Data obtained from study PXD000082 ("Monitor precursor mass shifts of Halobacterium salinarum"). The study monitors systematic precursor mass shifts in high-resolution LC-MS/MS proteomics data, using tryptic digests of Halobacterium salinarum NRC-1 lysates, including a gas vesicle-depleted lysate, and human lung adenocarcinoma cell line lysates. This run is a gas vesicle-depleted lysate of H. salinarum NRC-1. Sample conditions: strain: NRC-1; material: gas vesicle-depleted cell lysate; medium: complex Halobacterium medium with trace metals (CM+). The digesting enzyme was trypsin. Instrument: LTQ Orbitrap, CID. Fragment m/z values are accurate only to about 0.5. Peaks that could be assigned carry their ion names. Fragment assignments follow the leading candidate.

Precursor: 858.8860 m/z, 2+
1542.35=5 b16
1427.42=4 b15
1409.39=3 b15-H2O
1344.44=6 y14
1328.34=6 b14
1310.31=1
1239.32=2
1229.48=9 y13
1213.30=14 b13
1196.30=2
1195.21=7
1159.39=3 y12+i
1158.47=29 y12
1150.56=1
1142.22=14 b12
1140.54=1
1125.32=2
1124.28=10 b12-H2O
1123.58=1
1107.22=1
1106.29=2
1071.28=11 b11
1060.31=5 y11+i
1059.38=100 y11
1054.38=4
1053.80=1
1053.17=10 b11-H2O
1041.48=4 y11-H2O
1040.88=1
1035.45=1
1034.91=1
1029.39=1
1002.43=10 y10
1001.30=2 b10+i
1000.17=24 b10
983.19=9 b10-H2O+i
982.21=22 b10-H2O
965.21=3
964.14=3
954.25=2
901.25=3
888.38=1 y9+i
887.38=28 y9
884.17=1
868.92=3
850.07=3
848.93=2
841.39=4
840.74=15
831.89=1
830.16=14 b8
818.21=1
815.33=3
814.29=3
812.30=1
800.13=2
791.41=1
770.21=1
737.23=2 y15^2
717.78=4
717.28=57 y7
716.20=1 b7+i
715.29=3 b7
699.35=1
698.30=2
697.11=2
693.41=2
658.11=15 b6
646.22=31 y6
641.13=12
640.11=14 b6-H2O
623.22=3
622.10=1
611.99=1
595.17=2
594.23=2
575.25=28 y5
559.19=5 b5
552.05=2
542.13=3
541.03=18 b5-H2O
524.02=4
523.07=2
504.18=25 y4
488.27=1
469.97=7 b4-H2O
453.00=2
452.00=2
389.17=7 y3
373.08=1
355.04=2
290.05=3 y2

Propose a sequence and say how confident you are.
ENEDAVGDGIAAADVDR
ID confidence: secure

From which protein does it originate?
Aldehyde reductase (yafB, Q9HS02, Halobacterium salinarum), residues 55 to 71 (shared; other genes: 1).

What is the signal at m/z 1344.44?
At m/z 1344.44 the ion is y14, which denotes the last 14 residues (DAVGDGIAAADVDR), charge 1+.

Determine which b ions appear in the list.
b5, b6, b7, b8, b10, b11, b12, b13, b14, b15 and b16.